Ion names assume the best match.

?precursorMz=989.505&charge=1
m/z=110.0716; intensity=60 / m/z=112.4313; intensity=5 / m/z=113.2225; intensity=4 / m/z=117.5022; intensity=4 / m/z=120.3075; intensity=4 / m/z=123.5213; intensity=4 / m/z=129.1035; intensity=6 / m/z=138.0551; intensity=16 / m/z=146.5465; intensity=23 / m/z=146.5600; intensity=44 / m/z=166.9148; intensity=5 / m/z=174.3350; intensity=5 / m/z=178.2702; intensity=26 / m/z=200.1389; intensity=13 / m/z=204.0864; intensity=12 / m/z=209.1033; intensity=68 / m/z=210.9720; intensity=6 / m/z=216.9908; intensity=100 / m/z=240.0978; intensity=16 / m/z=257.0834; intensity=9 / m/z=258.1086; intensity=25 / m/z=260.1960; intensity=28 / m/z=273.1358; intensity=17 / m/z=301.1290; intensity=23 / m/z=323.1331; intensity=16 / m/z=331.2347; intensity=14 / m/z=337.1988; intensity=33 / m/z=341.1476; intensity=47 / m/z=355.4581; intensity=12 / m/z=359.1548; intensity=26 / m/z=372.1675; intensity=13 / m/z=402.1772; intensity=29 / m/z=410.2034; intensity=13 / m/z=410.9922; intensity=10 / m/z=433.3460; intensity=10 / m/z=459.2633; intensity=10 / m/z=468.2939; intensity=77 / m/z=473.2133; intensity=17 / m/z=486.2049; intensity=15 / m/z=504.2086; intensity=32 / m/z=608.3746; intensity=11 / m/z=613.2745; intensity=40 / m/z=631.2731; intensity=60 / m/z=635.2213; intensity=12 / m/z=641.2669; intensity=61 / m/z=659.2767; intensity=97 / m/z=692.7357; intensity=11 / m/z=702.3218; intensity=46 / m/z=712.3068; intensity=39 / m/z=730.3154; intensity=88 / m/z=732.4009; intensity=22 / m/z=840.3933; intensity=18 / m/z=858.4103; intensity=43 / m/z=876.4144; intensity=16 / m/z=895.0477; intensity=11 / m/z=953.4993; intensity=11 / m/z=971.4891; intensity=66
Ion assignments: 260.1960 -> y2 +KL, 331.2347 -> y3 +A, 468.2939 -> y4 +H, 732.4009 -> y6 +TY, 258.1086 -> b2 +EQ, 359.1548 -> b3 +T, 659.2767 -> b5 +YH, 730.3154 -> b6 +A, 858.4103 -> b7 +K, 504.2086 -> b4-18, 641.2669 -> b5-18, 712.3068 -> b6-18, 840.3933 -> b7-18, 702.3218 -> a6, 971.4891 -> precursor-18, 200.1389 -> int AK, 209.1033 -> int HA, 273.1358 -> int YH-28, 301.1290 -> int YH, 337.1988 -> int HAK, 372.1675 -> int YHA, 402.1772 -> int TYH, 473.2133 -> int TYHA, 110.0716 -> immonium H
Shortlist: {"EQTYHAKL": "almost certain"}
Modified residues: none
Molecular formula: C44H68N12O14
Intensity explained: 62%
Cleavages seen: 6 of 7
From protein: Lamin-B1 (LMNB1, P20700)
Residues: 265-272
Taxon: Homo sapiens
Neutral mass: 988.498 Da

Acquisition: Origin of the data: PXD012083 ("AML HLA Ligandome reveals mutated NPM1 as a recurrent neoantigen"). Sampled organism(s): Homo sapiens. Sample details: clinical group: acute myeloid leukemia; extract: HLA-bound peptides (immunoprecipitation). Prep note: protease digestion skipped. Fragmentation: HCD.